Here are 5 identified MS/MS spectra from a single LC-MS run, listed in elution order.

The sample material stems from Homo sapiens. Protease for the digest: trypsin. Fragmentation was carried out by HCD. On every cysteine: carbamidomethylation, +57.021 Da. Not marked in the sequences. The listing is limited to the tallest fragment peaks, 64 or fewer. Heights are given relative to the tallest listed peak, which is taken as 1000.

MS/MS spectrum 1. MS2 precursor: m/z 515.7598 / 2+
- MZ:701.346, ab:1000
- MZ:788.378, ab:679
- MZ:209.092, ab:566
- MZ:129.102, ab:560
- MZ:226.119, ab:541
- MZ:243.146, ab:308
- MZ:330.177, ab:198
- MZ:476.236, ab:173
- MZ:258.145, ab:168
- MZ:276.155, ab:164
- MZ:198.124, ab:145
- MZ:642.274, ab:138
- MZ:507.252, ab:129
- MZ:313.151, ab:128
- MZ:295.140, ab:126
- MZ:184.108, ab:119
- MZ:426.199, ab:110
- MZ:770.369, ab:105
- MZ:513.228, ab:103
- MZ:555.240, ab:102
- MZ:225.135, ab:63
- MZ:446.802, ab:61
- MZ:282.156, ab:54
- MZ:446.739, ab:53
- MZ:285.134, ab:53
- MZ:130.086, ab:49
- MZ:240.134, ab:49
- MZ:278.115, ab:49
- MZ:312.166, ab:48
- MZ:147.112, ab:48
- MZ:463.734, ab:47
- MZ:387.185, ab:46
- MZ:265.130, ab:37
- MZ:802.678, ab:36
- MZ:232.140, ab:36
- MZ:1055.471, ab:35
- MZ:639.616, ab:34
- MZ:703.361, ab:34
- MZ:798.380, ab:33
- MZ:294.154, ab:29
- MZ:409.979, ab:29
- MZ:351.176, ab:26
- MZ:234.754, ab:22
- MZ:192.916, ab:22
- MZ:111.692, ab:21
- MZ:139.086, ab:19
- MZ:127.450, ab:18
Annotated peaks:
| m/z | ion |
|---|---|
| 147.112 | y1 +K |
| 276.155 | y2 +E |
| 476.236 | y4 +AE |
| 701.346 | y6 +PQ |
| 351.176 | y6^2 |
| 788.378 | y7 +S |
| 243.146 | b2 +NK |
| 330.177 | b3 +S |
| 129.102 | y1-H2O |
| 130.086 | y1-NH3 |
| 258.145 | y2-H2O |
| 387.185 | y3-H2O |
| 770.369 | y7-H2O |
| 225.135 | b2-H2O |
| 226.119 | b2-NH3 |
| 312.166 | b3-H2O |
| 313.151 | b3-NH3 |
| 507.252 | precursor-NH3^2 |
| 426.199 | int PQAE |
| 555.240 | int PQAEE |
Possible peptides:
* NKSPQAEEK (near certain)
Modifications: none
Formula: C42H71N13O17
Mass error: -3.9 ppm
Protein's organism: Homo sapiens
Measured neutral mass: 1029.505 Da

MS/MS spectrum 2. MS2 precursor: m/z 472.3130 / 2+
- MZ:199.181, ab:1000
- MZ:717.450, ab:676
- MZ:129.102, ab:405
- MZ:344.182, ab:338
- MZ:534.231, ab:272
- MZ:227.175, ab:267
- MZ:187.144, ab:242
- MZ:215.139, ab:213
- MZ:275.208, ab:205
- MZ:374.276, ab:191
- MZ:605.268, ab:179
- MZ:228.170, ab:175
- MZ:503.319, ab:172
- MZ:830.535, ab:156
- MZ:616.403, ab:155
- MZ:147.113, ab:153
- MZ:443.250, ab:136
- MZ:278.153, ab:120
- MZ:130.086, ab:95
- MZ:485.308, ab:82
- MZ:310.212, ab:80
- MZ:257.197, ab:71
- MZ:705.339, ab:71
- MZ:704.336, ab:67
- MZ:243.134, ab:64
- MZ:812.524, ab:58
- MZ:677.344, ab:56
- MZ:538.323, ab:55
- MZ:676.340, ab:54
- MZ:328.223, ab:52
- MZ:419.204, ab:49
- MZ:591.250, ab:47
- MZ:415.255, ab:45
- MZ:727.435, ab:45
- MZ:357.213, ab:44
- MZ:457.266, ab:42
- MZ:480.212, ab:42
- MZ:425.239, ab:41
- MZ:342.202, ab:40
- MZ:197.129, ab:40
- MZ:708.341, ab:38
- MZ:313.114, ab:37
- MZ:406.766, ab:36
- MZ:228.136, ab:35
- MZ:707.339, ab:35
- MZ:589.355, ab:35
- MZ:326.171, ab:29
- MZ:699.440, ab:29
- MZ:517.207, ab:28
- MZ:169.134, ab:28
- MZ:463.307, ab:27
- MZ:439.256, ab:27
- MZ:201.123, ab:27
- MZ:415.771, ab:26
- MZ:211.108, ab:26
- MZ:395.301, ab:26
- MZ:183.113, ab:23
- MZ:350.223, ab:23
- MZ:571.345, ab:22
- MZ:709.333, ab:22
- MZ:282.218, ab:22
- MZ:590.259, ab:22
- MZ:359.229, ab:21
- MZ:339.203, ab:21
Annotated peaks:
| m/z | ion |
|---|---|
| 147.113 | y1 +K |
| 275.208 | y2 +K |
| 374.276 | y3 +V |
| 503.319 | y4 +E |
| 616.403 | y5 +I |
| 717.450 | y6 +T |
| 359.229 | y6^2 |
| 830.535 | y7 +L |
| 415.771 | y7^2 |
| 227.175 | b2 +IL |
| 328.223 | b3 +T |
| 129.102 | y1-H2O |
| 130.086 | y1-NH3 |
| 257.197 | y2-H2O |
| 485.308 | y4-H2O |
| 699.440 | y6-H2O |
| 350.223 | y6-H2O^2 |
| 812.524 | y7-H2O |
| 406.766 | y7-H2O^2 |
| 310.212 | b3-H2O |
| 199.181 | a2 |
| 463.307 | precursor-H2O^2 |
| 187.144 | int LT-CO |
| 197.129 | int LT-H2O |
| 215.139 | int LT |
| 228.170 | int VK |
| 243.134 | int IE |
| 326.171 | int TIE-H2O |
| 339.203 | int EVK-H2O |
| 342.202 | int IEV |
| 344.182 | int TIE |
| 357.213 | int EVK |
| 443.250 | int TIEV |
| 457.266 | int LTIE |
Possible peptides:
* ILTIEVKK (near certain)
Modifications: none
Formula: C44H82N10O12
Mass error: +0.1 ppm
Protein's organism: Homo sapiens
Measured neutral mass: 942.611 Da

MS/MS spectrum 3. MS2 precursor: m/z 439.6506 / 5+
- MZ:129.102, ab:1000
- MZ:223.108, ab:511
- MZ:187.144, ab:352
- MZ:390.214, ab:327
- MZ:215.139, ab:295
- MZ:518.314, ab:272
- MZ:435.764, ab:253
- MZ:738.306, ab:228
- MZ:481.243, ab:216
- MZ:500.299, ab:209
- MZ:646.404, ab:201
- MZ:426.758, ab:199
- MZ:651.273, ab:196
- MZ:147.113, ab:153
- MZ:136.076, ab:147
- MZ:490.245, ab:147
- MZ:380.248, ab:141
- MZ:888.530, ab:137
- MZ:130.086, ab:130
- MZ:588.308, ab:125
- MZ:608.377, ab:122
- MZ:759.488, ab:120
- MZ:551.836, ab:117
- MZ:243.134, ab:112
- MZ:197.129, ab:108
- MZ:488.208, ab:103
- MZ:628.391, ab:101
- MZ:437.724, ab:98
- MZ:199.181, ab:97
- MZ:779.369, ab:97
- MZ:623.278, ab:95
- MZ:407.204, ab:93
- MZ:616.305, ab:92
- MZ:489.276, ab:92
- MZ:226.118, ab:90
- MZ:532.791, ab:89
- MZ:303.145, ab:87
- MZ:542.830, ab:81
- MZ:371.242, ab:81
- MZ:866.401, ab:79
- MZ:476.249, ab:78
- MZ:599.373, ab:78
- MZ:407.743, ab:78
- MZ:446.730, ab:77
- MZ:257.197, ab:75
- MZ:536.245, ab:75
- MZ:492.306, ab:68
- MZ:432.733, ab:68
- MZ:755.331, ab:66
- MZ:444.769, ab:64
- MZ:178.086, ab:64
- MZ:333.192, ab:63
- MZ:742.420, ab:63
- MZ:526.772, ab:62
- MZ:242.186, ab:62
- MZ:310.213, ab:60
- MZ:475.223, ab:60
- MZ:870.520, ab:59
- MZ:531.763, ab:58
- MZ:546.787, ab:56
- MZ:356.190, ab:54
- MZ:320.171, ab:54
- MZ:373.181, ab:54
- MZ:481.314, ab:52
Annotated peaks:
| m/z | ion |
|---|---|
| 147.113 | y1 +K |
| 333.192 | y2 +W |
| 390.214 | y3 +G |
| 646.404 | y5 +KK |
| 759.488 | y6 +I |
| 380.248 | y6^2 |
| 888.530 | y7 +E |
| 444.769 | y7^2 |
| 551.836 | y9^2 +TI |
| 608.377 | y10^2 +L |
| 407.204 | b3 +SYR |
| 623.278 | b5 +SE |
| 738.306 | b6 +D |
| 866.401 | b7 +K |
| 490.245 | b8^2 +I |
| 546.787 | b9^2 +L |
| 129.102 | y1-H2O |
| 130.086 | y1-NH3 |
| 500.299 | y4-H2O |
| 870.520 | y7-H2O |
| 435.764 | y7-H2O^2 |
| 492.306 | y8-H2O^2 |
| 542.830 | y9-H2O^2 |
| 599.373 | y10-H2O^2 |
| 481.243 | b8-H2O^2 |
| 588.308 | b10-H2O^2 |
| 223.108 | a2 |
| 187.144 | int LT-CO |
| 197.129 | int LT-H2O |
| 215.139 | int LT |
| 242.186 | int KI |
| 243.134 | int IE |
| 257.197 | int KK |
| 320.171 | int YR |
| 373.181 | int RSE |
| 488.208 | int RSED |
| 536.245 | int YRSE |
| 136.076 | immonium Y |
Possible peptides:
* SYRSEDKILTIEIKKGWK (near certain)
Modifications: none
Formula: C100H164N26O29
Mass error: +0.4 ppm
Protein's organism: Homo sapiens
Measured neutral mass: 2193.217 Da

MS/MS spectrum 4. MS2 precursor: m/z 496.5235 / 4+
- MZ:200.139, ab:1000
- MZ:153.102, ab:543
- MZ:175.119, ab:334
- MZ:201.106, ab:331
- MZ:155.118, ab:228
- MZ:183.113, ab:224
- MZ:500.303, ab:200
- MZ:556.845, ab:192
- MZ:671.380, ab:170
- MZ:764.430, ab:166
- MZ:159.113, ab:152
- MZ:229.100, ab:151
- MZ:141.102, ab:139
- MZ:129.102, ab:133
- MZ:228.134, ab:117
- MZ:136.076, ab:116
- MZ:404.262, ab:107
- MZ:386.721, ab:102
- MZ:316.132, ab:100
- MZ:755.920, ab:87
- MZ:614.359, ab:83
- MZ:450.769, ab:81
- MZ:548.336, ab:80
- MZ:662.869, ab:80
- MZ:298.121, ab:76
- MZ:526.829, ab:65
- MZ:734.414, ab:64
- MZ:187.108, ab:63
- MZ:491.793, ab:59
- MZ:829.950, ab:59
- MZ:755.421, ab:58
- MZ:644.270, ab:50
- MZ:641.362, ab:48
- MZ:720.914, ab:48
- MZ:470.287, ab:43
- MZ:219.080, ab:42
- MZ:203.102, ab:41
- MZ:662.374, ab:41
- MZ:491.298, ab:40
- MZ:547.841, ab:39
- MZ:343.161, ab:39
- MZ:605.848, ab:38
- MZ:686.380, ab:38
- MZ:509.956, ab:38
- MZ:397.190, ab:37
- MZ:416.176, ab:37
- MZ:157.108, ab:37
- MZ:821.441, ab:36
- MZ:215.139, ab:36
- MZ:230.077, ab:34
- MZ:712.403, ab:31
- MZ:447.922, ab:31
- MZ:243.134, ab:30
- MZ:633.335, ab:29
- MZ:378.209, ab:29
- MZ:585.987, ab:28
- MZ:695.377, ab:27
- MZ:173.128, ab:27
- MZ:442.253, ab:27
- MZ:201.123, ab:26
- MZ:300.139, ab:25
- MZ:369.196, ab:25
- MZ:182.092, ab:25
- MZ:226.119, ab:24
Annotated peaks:
| m/z | ion |
|---|---|
| 175.119 | y1 +R |
| 386.721 | y6^2 |
| 450.769 | y7^2 +K |
| 500.303 | y8^2 +V |
| 556.845 | y9^2 +I |
| 614.359 | y10^2 +D |
| 671.380 | y11^2 +N |
| 447.922 | y11^3 |
| 720.914 | y12^2 +V |
| 764.430 | y13^2 +S |
| 509.956 | y13^3 |
| 829.950 | y14^2 +M |
| 585.987 | y15^3 +P |
| 228.134 | b2 +NI |
| 157.108 | y1-H2O |
| 378.209 | y6-NH3^2 |
| 442.253 | y7-NH3^2 |
| 491.793 | y8-NH3^2 |
| 548.336 | y9-NH3^2 |
| 605.848 | y10-NH3^2 |
| 662.374 | y11-H2O^2 |
| 662.869 | y11-NH3^2 |
| 712.403 | y12-NH3^2 |
| 755.920 | y13-NH3^2 |
| 821.441 | y14-NH3^2 |
| 200.139 | a2 |
| 159.113 | int SV-CO |
| 187.108 | int SV |
| 201.106 | int PM-CO |
| 219.080 | int MS |
| 229.100 | int PM |
| 230.077 | int ND |
| 298.121 | int PMS-H2O |
| 316.132 | int PMS |
| 343.161 | int NDI |
| 416.176 | int SVND |
| 644.270 | int PMSVND |
Possible peptides:
* NIPMSVNDIVKPGMRRR (near certain)
Modifications: none
Formula: C83H147N29O23S2
Mass error: -0.9 ppm
Protein's organism: Homo sapiens
Measured neutral mass: 1982.065 Da

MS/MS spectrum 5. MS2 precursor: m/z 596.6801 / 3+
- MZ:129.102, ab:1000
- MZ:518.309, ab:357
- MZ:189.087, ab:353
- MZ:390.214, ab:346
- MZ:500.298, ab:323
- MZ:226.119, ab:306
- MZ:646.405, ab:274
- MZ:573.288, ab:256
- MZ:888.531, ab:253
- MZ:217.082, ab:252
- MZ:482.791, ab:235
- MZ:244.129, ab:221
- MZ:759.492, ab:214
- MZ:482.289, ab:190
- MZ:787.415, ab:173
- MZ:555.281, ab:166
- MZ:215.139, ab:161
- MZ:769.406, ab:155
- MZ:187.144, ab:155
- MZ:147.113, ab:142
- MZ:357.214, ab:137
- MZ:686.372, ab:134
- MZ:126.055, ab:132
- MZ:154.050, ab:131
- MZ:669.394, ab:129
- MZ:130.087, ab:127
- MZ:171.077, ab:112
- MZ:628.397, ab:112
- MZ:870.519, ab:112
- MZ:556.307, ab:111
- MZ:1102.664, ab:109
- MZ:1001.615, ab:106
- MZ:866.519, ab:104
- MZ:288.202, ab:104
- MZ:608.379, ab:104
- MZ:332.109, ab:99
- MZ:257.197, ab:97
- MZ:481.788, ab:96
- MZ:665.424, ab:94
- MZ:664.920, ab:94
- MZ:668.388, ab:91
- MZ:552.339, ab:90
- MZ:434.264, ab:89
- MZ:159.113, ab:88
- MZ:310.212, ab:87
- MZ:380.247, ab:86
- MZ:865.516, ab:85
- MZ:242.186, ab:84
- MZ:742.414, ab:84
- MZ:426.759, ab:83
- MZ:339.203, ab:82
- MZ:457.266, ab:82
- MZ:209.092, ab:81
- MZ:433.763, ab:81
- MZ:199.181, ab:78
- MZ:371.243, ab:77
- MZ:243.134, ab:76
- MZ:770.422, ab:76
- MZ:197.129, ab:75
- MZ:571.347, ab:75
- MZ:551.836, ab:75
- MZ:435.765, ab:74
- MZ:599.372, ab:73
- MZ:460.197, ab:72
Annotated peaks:
| m/z | ion |
|---|---|
| 147.113 | y1 +K |
| 390.214 | y3 +GW |
| 518.309 | y4 +K |
| 646.405 | y5 +K |
| 759.492 | y6 +I |
| 380.247 | y6^2 |
| 888.531 | y7 +E |
| 1001.615 | y8 +I |
| 1102.664 | y9 +T |
| 551.836 | y9^2 |
| 608.379 | y10^2 +L |
| 664.920 | y11^2 +I |
| 217.082 | b2 +SE |
| 332.109 | b3 +D |
| 573.288 | b5 +KI |
| 686.372 | b6 +L |
| 787.415 | b7 +T |
| 129.102 | y1-H2O |
| 130.087 | y1-NH3 |
| 500.298 | y4-H2O |
| 870.519 | y7-H2O |
| 435.765 | y7-H2O^2 |
| 599.372 | y10-H2O^2 |
| 555.281 | b5-H2O |
| 769.406 | b7-H2O |
| 189.087 | a2 |
| 187.144 | int LT-CO |
| 197.129 | int LT-H2O |
| 215.139 | int LT |
| 242.186 | int KI |
| 243.134 | int IE |
| 244.129 | int DK |
| 257.197 | int KK |
| 357.214 | int DKI |
| 457.266 | int LTIE |
| 552.339 | y9^2 isotope |
| 665.424 | y11^2 isotope |
Possible peptides:
* SEDKILTIEIKKGWK (near certain)
Modifications: none
Formula: C82H138N20O24
Mass error: -0.5 ppm
Protein's organism: Homo sapiens
Measured neutral mass: 1787.018 Da